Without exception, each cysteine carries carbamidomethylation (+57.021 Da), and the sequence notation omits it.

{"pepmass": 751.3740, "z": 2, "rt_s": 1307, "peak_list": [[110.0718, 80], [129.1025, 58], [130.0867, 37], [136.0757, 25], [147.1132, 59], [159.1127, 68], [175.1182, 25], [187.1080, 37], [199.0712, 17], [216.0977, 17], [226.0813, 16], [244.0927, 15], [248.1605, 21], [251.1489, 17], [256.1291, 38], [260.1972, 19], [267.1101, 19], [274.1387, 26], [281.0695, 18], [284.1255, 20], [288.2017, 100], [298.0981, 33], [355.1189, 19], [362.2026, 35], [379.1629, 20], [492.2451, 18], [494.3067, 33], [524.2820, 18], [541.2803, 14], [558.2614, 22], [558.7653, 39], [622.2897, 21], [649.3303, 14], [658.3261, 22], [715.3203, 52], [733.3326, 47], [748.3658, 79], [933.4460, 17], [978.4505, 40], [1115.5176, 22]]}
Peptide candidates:
1) SVSIHEQVMENTK, firm
PTMs: none
Elemental formula: C62H104N18O23S
Precursor error: +6.1 ppm
Explained intensity: 53%
Backbone bonds with an ion: 8 of 12
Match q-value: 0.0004
Residues the ladder does not order: S1-V2, E6-V8, M9-E10
Peak assignments:
H immonium: 110.0718
y1-H2O: 129.1025
y1-NH3: 130.0867
y1: 147.1132
a2: 159.1127
b2: 187.1080
internal NT: 216.0977
internal EN-H2O: 226.0813
internal EN: 244.0927
y2: 248.1605
internal IH: 251.1489
b3-H2O: 256.1291
internal HE: 267.1101
b3: 274.1387
y3: 362.2026
b5: 524.2820
y9²⁺: 558.2614
y5: 622.2897
y11²⁺: 658.3261
y8: 978.4505
y9: 1115.5176

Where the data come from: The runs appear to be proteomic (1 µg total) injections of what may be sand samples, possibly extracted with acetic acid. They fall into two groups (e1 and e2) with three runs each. For digestion, trypsin was used. Fragmentation was carried out by HCD.